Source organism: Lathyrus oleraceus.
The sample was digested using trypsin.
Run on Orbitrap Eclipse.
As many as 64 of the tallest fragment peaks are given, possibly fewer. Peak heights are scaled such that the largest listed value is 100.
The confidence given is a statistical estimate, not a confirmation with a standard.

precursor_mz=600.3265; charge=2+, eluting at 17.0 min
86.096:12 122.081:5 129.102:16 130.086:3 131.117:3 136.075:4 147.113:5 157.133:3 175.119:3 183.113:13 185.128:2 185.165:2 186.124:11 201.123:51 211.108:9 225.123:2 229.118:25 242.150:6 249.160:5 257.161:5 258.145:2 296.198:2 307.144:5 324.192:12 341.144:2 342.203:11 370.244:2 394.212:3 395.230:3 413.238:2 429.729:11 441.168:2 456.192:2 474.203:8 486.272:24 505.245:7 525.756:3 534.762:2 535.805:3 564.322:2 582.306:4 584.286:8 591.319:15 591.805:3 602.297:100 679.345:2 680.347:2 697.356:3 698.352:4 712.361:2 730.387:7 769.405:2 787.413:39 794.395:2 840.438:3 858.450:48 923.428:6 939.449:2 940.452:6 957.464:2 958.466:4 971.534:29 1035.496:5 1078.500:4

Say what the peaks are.
86.096 Imm-L/I | 129.102 y1-18 | 130.086 y1-17 | 147.113 y1 | 157.133 internal-LA-28 | 185.128 internal-LA | 186.124 internal-GK | 201.123 a2 | 211.108 b2-18 | 229.118 b2 | 242.150 internal-LAG | 257.161 internal-AGK | 307.144 y2 | 324.192 b3-18 | 342.203 b3 | 370.244 internal-LAGK | 394.212 y7^2 | 395.230 b4-18 | 413.238 b4 | 429.729 y8^2 | 456.192 internal-PPTC(+57.02) | 486.272 y9^2 | 505.245 y4 | 535.805 y10^2 | 584.286 y5-18 | 591.319 p-18^2 | 602.297 y5 | 730.387 y6 | 769.405 y7-18 | 787.413 y7 | 840.438 y8-18 | 858.450 y8 | 971.534 y9

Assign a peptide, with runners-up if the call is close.
EVLAGKPPTC(+57.02)K (99%)

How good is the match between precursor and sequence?
Theoretical m/z = 600.3263, thus error = +0.4 ppm.

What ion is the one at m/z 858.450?
The m/z 858.450 peak is y8, meaning the last 8 residues (AGKPPTCK), charge 1+.